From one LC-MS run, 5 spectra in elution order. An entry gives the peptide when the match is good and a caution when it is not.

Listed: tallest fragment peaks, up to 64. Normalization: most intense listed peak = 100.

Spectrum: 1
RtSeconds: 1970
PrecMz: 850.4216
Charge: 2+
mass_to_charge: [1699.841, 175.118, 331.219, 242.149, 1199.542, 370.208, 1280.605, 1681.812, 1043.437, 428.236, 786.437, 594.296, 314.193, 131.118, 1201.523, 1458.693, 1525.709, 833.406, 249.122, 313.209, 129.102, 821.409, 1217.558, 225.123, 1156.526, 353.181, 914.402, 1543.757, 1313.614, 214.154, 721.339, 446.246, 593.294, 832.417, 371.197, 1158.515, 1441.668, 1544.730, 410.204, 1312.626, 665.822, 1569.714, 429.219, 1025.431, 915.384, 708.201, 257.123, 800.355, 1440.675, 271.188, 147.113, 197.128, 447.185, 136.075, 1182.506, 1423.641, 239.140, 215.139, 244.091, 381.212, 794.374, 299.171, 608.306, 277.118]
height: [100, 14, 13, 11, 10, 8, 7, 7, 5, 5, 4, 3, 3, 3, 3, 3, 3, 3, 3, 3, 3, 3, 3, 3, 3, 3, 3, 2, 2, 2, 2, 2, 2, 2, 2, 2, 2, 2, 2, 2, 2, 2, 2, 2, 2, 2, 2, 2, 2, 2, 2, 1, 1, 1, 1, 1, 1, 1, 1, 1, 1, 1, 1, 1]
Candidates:
#1 LQQIGVENNEEN[+0.9840]RR (0.90)
Calculated mass: 1698.8285 Da
Intensity explained: 71%
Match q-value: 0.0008
Protein's organism: Schistosoma mansoni
Fragment ions: y_1 (175.118), a_2 (214.154), b_2-NH3 (225.123), b_2 (242.149), internal-QIG (299.171), y_2-H2O (313.209), y_2-NH3 (314.193), y_2 (331.219), b_3-NH3 (353.181), b_3 (370.208), y_3-H2O (428.236), y_3-NH3 (429.219), y_3 (446.246), y_11++ (665.822), y_12-NH3++ (721.339), y_7-H2O (914.402), y_7-NH3 (915.384), y_10-H2O (1199.542), y_10 (1217.558), y_11-H2O (1312.626), y_11-NH3 (1313.614), y_12-H2O (1440.675), y_12-NH3 (1441.668), y_12 (1458.693), b_13 (1525.709), y_13-NH3 (1569.714), precursor (1699.841)

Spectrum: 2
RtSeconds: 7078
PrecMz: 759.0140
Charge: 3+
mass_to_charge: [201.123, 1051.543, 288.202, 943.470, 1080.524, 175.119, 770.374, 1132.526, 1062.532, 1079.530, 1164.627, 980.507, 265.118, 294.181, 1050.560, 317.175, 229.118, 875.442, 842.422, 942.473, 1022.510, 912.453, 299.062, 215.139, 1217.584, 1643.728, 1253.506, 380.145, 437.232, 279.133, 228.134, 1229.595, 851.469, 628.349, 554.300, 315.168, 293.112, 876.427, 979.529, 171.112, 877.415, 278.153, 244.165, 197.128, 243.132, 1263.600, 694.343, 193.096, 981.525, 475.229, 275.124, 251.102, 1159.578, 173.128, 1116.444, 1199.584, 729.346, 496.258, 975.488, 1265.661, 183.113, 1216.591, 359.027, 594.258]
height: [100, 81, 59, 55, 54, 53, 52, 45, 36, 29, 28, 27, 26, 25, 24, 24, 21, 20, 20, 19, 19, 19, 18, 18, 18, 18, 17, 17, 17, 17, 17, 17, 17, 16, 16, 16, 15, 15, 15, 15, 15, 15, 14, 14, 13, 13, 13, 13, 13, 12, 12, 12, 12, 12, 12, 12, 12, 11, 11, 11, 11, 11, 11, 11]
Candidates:
#1 YETEHNN[+0.9840]GVAHFLEHMAFK (0.55)
#2 YETEHN[+0.9840]NGVAHFLEHMAFK (0.15)
#3 YETEHNNGVAHFLEHMAFK at M+1 (0.05)
Fragment ions (top candidate): y_3++ (183.113), a_2 (265.118), b_2 (293.112), y_2 (294.181), y_4 (496.258), y_7 (875.442), y_8 (1022.510), y_9 (1159.578), b_11 (1253.506)

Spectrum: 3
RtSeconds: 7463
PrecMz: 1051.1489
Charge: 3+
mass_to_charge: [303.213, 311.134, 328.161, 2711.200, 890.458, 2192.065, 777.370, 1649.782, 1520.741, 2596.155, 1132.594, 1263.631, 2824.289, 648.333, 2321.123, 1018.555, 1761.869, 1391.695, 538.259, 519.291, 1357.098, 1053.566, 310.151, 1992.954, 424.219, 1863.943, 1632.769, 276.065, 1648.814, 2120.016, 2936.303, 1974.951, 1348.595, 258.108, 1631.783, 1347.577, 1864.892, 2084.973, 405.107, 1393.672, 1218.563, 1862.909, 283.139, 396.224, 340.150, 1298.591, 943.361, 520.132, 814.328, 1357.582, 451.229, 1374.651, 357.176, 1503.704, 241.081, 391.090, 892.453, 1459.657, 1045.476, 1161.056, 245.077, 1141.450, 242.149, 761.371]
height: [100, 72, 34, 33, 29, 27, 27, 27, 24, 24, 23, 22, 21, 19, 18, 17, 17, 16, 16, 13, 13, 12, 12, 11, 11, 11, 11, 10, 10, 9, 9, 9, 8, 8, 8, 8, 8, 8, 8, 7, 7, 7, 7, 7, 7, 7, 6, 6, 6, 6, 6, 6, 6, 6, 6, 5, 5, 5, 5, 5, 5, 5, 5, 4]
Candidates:
#1 QAQIDC[+57.0215]DEAQETLQ[+0.9840]EQMNKLEETDKR (0.85)
#2 QAQIDC[+57.0215]DEAQ[+0.9840]ETLQEQMNKLEETDKR (0.05)
The doubt is over which residue is modified.
Calculated mass: 3150.4081 Da
Intensity explained: 82%
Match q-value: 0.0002
Fragment ions (top candidate): internal-QI (242.149), internal-DE (245.077), internal-QE (258.108), internal-DC[+57.0215] (276.065), y_2 (303.213), b_3-H2O (310.151), b_3-NH3 (311.134), b_3 (328.161), internal-QID (357.176), internal-DC[+57.0215]D (391.090), internal-C[+57.0215]DE (405.107), b_4-NH3 (424.219), y_4 (519.291), internal-DC[+57.0215]DE (520.132), b_5-H2O (538.259), y_5 (648.333), y_6 (777.370), y_7 (890.458), b_8-NH3 (943.361), y_8 (1018.555), precursor-NH3+++ (1045.476), y_9 (1132.594), b_10-H2O (1141.450), y_19++ (1161.056), y_20++ (1218.563), y_10 (1263.631), y_21++ (1298.591), y_22-NH3++ (1347.577), y_11-NH3 (1374.651), y_11 (1391.695), y_12-NH3 (1503.704), y_12 (1520.741), y_13-H2O (1631.783), y_13-NH3 (1632.769), y_13 (1649.782), y_15 (1863.943), y_16-H2O (1974.951), y_16 (1992.954), y_18 (2192.065), y_19 (2321.123), y_21 (2596.155), y_22 (2711.200), y_23 (2824.289)

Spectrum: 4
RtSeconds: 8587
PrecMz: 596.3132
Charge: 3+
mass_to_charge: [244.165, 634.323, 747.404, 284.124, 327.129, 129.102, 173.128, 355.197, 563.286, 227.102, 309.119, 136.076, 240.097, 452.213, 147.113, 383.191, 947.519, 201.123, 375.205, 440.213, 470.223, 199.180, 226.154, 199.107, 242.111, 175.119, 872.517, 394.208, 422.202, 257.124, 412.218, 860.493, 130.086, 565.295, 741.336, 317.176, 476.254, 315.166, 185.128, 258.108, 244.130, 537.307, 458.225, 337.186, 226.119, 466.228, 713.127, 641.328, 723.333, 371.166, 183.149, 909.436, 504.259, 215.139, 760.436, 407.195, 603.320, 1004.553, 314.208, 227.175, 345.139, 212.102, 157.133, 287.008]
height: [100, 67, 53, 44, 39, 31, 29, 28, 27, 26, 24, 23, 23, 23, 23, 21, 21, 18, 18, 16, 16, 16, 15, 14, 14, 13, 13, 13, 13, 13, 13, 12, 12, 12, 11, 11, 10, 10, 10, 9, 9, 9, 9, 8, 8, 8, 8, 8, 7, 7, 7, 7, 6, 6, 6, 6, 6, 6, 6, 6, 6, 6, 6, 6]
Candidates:
#1 EQSLPEGVSIIASTMPK (0.99)
Calculated mass: 1785.9183 Da
Intensity explained: 69%
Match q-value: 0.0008
Protein's organism: Schistosoma mansoni
Fragment ions: y_1-H2O (129.102), y_1-NH3 (130.086), y_1 (147.113), internal-IA-CO (157.133), internal-SL-CO (173.128), internal-IA (185.128), internal-PE-CO (199.107), internal-II-CO (199.180), internal-SL (201.123), internal-GVS-H2O (226.119), y_2-H2O (226.154), internal-PE (227.102), internal-II (227.175), b_2-H2O (240.097), internal-GVS (244.130), y_2 (244.165), b_2 (258.108), internal-PEG (284.124), internal-SII (314.208), b_3-H2O (327.129), b_3 (345.139), y_3 (375.205), internal-PEGV (383.191), b_4-H2O (440.213), b_4 (458.225), internal-PEGVS (470.223), y_4 (476.254), y_5 (563.286), y_6 (634.323), b_7-H2O (723.333), b_7 (741.336), y_7 (747.404), y_8 (860.493), b_9-H2O (909.436), y_9 (947.519)

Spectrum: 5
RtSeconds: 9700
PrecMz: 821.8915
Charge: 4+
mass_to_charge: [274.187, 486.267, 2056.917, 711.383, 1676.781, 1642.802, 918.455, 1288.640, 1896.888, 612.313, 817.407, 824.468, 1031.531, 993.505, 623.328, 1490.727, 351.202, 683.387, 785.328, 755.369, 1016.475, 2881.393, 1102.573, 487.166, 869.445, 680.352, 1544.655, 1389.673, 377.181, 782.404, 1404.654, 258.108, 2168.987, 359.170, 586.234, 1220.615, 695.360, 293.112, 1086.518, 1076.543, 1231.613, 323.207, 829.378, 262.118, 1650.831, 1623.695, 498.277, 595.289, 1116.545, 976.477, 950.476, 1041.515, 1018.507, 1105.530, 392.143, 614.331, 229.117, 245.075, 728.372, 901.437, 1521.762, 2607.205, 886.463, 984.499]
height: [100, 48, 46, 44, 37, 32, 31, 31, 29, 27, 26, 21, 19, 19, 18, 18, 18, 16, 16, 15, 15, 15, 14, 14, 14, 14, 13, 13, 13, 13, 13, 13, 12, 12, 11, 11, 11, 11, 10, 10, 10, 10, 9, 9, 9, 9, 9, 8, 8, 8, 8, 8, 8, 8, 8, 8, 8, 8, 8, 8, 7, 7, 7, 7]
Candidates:
#1 EAGFPPGVFNVIC[+57.0215]GYGETTGEALTH[+57.0215]HPDVR (0.40)
#2 EAGFPPGVFNVIC[+57.0215]GYGETTGEALTHH[+57.0215]PDVR (0.35)
The doubt is over which residue is modified.
Fragment ions (top candidate): b_3 (258.108), internal-FN (262.118), y_2 (274.187), internal-PPGV (351.202), y_4 (486.267), internal-PPGVFN (612.313), internal-PGVFNV (614.331), y_5 (623.328), b_8 (755.369), y_6 (817.407), y_7-NH3 (901.437), y_7 (918.455), b_10 (1016.475), y_8 (1031.531), y_9 (1102.573), y_10 (1231.613), y_11 (1288.640), y_12 (1389.673), y_13 (1490.727), y_15 (1676.781), y_17 (1896.888), y_18 (2056.917)

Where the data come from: Sampled organism(s): Schistosoma mansoni. The sample: material: male posterior third (back end); time: adult, 45 days after mouse infection; sex: male. The protein sample was treated with trypsin for digestion.